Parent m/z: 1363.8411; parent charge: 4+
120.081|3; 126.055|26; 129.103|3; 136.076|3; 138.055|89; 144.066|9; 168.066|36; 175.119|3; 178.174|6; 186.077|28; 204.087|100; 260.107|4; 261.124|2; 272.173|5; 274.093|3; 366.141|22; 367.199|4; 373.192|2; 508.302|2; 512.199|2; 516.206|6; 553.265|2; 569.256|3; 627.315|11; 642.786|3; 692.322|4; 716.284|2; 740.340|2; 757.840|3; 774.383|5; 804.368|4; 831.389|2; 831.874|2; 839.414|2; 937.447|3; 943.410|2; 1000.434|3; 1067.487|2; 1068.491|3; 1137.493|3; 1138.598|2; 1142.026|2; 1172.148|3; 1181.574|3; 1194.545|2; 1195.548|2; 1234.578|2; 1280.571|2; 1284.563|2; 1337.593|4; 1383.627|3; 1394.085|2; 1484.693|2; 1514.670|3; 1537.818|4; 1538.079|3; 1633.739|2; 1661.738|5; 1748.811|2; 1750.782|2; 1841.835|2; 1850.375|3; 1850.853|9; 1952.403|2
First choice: no confident match

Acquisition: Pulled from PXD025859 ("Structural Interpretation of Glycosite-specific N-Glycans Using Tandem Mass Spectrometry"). Sample conditions: organism: Mus musculus; material: brain; treatment: untreated; extract: MAX glycopeptide enrichment. Protease used: trypsin. Recorded with HCD fragmentation (instrument: Orbitrap Fusion Lumos).